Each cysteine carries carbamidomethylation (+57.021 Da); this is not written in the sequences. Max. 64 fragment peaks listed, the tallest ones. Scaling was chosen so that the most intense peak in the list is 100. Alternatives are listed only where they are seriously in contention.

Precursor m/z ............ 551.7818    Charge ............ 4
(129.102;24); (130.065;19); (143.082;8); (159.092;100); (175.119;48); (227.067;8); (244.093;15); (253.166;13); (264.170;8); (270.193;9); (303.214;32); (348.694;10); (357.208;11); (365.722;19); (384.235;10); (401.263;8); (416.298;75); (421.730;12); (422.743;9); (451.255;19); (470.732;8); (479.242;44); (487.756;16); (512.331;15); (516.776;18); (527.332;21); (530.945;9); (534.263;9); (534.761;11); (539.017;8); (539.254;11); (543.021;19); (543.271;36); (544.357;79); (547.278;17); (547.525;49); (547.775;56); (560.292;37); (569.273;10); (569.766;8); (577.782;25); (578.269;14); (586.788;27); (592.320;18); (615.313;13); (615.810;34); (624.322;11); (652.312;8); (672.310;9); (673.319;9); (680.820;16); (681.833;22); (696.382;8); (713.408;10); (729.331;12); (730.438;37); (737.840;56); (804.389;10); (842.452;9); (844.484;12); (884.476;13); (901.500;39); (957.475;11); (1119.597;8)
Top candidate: LRNKSNEDQSMGNWQIKR [very high]
Mods: none | Chemical formula: C91H150N32O30S | Calculated mass: 2203.0916 Da | Precursor error: +2.9 ppm | Matched intensity: 86% | Bonds covered: 15 of 17 | Taxon: Homo sapiens | Residues the ladder does not order: L1-R2, S5-N6
Fragment assignments:
159.09: immonium W
175.12: y1
244.09: int. NE
253.17: b2-17
264.17: y4-17^2+
270.19: b2
303.21: y2
348.69: b6-17^2+
357.21: b6^2+
365.72: y5^2+
384.24: b3
416.30: y3
421.73: b7^2+
422.74: y6^2+
451.26: y7^2+
470.73: b8-17^2+
479.24: b8^2+
512.33: b4
516.78: y8^2+
527.33: y4-17
534.26: b9-18^2+
534.76: b9-17^2+
543.27: b9^2+
544.36: y4
547.28: precursor-18^4+
547.53: precursor-17^4+
547.78: precursor-17^4+ isotope
560.29: y9^2+
577.78: b10-18^2+
578.27: b10-17^2+
586.79: b10^2+
615.31: y10-18^2+
615.81: y10-17^2+
624.32: y10^2+
652.31: b11^2+
672.31: b12-17^2+
673.32: y11-17^2+
680.82: b12^2+
681.83: y11^2+
696.38: b6-17
713.41: b6
729.33: b13-17^2+
730.44: y5
737.84: b13^2+
842.45: b7
844.48: y6
884.48: y7-17
901.50: y7
957.48: b8

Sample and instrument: The sample originates from Homo sapiens. The protein sample was treated with trypsin for digestion. Frag. method: HCD.